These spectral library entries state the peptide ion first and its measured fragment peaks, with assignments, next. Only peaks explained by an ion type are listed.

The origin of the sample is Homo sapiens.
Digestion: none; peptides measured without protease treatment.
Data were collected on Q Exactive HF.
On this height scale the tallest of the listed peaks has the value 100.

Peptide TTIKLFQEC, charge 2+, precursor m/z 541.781
84.045 42 Imm-E-H2O
84.082 15 Imm-K-NH3
86.097 100 Imm-L/I
101.072 32 Imm-Q
102.056 42 Imm-E
120.081 79 Imm-F
122.028 38 y1
175.108 100 a2
185.093 27 b2-H2O
187.144 9 internal TI-CO
203.103 73 b2
215.139 8 internal TI
233.060 82 y2-H2O
242.187 20 internal IK
251.070 9 y2
258.109 9 internal QE
276.135 9 internal FQ
298.176 18 b3-H2O
361.119 19 y3-H2O
389.256 6 internal KLF
405.177 6 internal FQE
517.315 10 internal KLFQ
539.357 12 b5-H2O
557.368 29 b5
686.423 7 b6-H2O
704.437 28 b6
750.355 8 y6-NH3
767.375 26 y6
815.473 8 b7-NH3
832.493 10 b7
880.460 37 y7
Posterior probability: 99%

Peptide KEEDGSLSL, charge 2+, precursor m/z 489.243
84.045 4 Imm-E-H2O
84.081 22 Imm-K-NH3
86.097 100 Imm-L/I
102.055 2 Imm-E
132.102 64 y1
201.123 11 y2-H2O
219.134 66 y2
240.134 3 b2-H2O
258.145 2 b2
314.207 2 y3-H2O
387.187 3 b3
423.695 3 b8^2
480.240 2 parent-H2O^2
484.205 3 b4-H2O
502.212 11 b4
628.259 15 b6-H2O
646.266 33 b6
731.357 7 a7
741.339 5 b7-H2O
759.353 32 b7
828.369 10 b8-H2O
846.381 12 b8
Posterior probability: 99%

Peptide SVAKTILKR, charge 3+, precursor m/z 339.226
72.082 13 Imm-V
84.081 9 Imm-K-NH3
86.097 8 Imm-L/I
159.113 100 a2
175.119 12 y1
187.108 9 b2
200.140 19 y3-NH3^2
286.187 1 y2-NH3
301.187 4 internal AKT
303.214 8 y2
306.714 1 y5-H2O^2
315.719 4 y5^2
371.254 1 y6-NH3^2
399.274 2 y3-NH3
416.298 19 y3
464.819 2 y8^2
529.383 21 y4
612.419 8 y5-H2O
630.429 89 y5
758.526 22 y6
811.549 17 y7-H2O
829.561 68 y7
Posterior probability: 99%